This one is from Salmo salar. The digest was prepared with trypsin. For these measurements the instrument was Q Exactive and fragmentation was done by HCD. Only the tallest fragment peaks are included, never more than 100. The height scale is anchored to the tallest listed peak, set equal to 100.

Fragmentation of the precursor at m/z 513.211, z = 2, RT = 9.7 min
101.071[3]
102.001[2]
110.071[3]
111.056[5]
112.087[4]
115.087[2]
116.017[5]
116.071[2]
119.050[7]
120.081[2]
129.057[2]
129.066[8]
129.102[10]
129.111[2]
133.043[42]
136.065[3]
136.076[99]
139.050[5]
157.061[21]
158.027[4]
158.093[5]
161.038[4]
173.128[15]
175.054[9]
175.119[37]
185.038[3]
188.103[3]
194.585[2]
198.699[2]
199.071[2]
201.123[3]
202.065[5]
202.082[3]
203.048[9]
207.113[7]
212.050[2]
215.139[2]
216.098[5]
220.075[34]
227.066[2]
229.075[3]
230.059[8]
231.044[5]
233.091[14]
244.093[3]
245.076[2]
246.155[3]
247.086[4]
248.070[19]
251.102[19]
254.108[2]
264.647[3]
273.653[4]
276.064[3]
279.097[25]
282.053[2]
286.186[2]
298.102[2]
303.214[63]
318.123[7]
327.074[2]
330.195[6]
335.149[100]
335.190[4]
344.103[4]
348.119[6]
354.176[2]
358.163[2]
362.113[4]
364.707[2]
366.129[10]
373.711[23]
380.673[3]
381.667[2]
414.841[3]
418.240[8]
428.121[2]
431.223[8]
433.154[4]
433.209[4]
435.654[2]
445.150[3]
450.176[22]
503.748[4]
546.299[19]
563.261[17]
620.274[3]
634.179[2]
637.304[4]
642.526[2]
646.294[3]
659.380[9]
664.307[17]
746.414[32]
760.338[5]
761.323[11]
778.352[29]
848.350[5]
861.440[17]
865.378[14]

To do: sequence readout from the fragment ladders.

The precursor ion (m/z 513.211, charge 2+) has a neutral mass of 1024.407 Da.

y series read C-terminus first; origin at water plus a proton (19.018):
y1 175.119: +156.101 = R
y2 335.149: +160.030 = C(+57.02)
y3 450.176: +115.027 = D
y4 563.261: +113.085 = L/I
y5 664.307: +101.046 = T
y6 778.352: +114.045 = N
y7 865.378: +87.026 = S
From the end of the y ladder to the whole peptide (MH+): 160.04 = C(+57.02)

b ladder (N-terminus first), start = proton (1.007):
b2 248.070: +247.063 = a gap that could be C(+57.02) + S
b3 362.113: +114.043 = N

Match: C[Carbamidomethyl]SNTLDC[Carbamidomethyl]R, calculated mass 1024.407 Da. The steps do not tell L from I, so the letters chosen there are not shown by the ladders.

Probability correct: 99%
Ions assigned:
R-NH3 immonium 112.087
a(1) 133.043
y(1)-NH3 158.093
y(1) 175.119
a(2) 220.075
b(2)-H2O 230.059
b(2) 248.070
y(2)-NH3 318.123
y(2) 335.149
b(3)-H2O 344.103
b(3) 362.113
y(6)-H2O++ 380.673
y(3)-NH3 433.154
b(4)-H2O 445.150
y(3) 450.176
y(4) 563.261
y(5)-H2O 646.294
y(5) 664.307
y(6)-H2O 760.338
y(6)-NH3 761.323
y(6) 778.352
y(7)-NH3 848.350
y(7) 865.378